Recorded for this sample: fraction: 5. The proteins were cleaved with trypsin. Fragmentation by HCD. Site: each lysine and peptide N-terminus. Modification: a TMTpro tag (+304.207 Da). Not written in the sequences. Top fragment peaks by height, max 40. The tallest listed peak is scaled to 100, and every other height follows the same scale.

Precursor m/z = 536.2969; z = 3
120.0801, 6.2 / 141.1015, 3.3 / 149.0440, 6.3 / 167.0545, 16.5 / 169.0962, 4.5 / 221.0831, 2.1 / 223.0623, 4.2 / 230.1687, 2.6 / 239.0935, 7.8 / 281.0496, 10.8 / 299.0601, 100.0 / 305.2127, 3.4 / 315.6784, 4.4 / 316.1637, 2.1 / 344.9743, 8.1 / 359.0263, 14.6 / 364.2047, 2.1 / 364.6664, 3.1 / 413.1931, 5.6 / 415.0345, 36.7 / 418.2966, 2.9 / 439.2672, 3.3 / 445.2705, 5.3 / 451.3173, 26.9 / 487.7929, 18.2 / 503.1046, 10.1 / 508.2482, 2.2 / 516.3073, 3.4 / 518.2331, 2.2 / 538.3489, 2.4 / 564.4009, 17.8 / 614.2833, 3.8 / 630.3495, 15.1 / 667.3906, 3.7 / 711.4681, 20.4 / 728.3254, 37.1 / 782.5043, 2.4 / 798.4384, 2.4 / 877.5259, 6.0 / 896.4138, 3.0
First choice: S[Phospho]AANPAFLK
Estimated confidence: fairly confident, 95%
Mods: phosphorylation on S1; Formula: C58[13C]14H118N13[15N]4O21P; Calculated mass: 1605.8777 Da; Error: -5.5 ppm; Cleavages seen: 6 of 8; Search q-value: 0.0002; Observed mass: 1605.869 Da; Order taken from the database: S1-A3
Labelled peaks: 120.0801 [imm F], 305.2127 [whole tag], 316.1637 [internal PAF], 445.2705 [b2-H3PO4+], 451.3173 [y1+], 516.3073 [b3-H3PO4+], 564.4009 [y2+], 614.2833 [b3+], 630.3495 [b4-H3PO4+], 711.4681 [y3+], 728.3254 [b4+], 782.5043 [y4+], 798.4384 [b6-H3PO4+], 896.4138 [b6+]